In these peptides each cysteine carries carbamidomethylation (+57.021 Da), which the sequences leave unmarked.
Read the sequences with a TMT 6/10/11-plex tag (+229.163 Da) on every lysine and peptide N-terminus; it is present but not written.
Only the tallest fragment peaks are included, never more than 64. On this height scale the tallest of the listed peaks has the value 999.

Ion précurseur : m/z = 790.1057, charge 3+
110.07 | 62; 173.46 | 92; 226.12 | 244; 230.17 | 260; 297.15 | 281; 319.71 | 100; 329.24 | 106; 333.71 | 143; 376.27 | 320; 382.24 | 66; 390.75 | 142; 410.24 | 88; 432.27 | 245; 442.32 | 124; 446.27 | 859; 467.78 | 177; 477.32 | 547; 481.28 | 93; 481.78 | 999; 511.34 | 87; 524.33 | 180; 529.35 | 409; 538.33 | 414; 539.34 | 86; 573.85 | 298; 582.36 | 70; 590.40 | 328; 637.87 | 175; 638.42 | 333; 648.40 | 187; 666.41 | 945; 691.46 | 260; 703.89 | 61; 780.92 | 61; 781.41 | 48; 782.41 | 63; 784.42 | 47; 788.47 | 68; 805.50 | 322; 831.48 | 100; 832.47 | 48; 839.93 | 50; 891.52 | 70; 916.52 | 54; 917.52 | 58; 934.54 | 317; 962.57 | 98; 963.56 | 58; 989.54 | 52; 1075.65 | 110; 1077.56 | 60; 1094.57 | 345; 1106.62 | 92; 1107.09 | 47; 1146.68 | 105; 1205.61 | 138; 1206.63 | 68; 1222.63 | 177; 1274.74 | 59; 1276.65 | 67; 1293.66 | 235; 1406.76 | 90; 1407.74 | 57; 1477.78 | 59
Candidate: VLSHPQALAQCENTLTK (almost certain, 99%)
Calculated mass: 2367.2986 Da
Measured neutral mass: 2367.295 Da
Stretches of unproven order: none
Peak annotations: imm(H) = 110.07, internal-PQ = 226.12, intact tag = 230.17, internal-PQA = 297.15, b(1) = 329.24, b(4)++ = 333.71, y(1) = 376.27, b(5)++ = 382.24, internal-PQAL = 410.24, b(2) = 442.32, b(6)++ = 446.27, y(2) = 477.32, internal-PQALA = 481.28, b(7)++ = 481.78, b(3)-H2O = 511.34, b(3) = 529.35, b(8)++ = 538.33, b(9)++ = 573.85, y(3) = 590.40, b(10)++ = 637.87, a(4) = 638.42, b(4)-H2O = 648.40, b(4) = 666.41, y(4) = 691.46, b(12)++ = 782.41, precursor-NH3+++ = 784.42, y(5)-NH3 = 788.47, y(5) = 805.50, b(6) = 891.52, y(6)-H2O = 916.52, y(6)-NH3 = 917.52, y(6) = 934.54, b(7) = 962.57, b(8) = 1075.65, y(7) = 1094.57, b(9) = 1146.68, y(8)-NH3 = 1205.61, y(8) = 1222.63, b(10) = 1274.74, y(9)-NH3 = 1276.65, y(9) = 1293.66, y(10) = 1406.76, y(11) = 1477.78

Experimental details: Material from Arabidopsis thaliana was analysed. Quantitative proteomics of Arabidopsis thaliana seedlings comparing the gr1 mutant with wild type. Samples were TMT 6-plex labelled, pooled and fractionated by high pH reverse-phase HPLC, so each run is one fraction of the mixed sample. The sample: material: seedling. Protease: trypsin. The peptide ions were fragmented by HCD; the mass spectrometer was Q Exactive.